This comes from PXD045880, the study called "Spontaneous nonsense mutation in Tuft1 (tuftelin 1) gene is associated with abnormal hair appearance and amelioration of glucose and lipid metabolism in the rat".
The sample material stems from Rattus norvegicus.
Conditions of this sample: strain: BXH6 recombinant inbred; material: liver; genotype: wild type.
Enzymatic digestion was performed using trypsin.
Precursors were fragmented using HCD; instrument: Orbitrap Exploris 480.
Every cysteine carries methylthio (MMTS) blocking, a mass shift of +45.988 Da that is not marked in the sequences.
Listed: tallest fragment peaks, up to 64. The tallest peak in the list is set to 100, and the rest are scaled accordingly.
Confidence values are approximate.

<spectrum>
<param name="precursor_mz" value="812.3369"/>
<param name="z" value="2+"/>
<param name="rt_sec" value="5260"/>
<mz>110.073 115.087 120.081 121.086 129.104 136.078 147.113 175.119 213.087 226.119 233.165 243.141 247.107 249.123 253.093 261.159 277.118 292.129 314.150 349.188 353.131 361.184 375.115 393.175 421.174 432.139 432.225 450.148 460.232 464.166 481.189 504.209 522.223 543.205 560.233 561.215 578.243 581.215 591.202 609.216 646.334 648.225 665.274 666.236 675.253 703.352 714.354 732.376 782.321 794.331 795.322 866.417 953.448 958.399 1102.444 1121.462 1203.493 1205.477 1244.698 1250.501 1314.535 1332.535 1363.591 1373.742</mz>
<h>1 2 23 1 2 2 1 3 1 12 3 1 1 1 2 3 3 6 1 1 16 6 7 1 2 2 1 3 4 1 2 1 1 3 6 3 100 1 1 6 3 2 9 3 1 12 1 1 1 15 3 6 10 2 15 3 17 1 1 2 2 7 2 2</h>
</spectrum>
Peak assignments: {"y(1) +R": 175.119, "y(3) +GE": 361.184, "y(5) +WV": 646.334, "y(6) +G": 703.352, "y(7) +Y": 866.417, "y(8) +S": 953.448, "y(9) +C": 1102.444, "y(10) +T": 1203.493, "y(11) +E": 1332.535, "b(3) +SGF": 292.129, "b(4) +E": 421.174, "b(5) +T": 522.223, "y(11)-H2O": 1314.535, "b(5)-H2O": 504.209, "a(4)": 393.175, "imm(F)": 120.081, "imm(Y)": 136.078, "imm(F) M+1": 121.086}
Candidate: SGFETCSYGWVGER
Match confidence: near certain, 99%
Modified residues: only the fixed ones
Elemental formula: C70H98N18O23S2
Precursor mass error: +6.1 ppm
Matched intensity: 33%
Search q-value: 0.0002
Protein: Lymphatic vessel endothelial hyaluronan receptor 1 (Lyve1, A0ABK0LFD9)
Residues: 108-121
Organism: Rattus norvegicus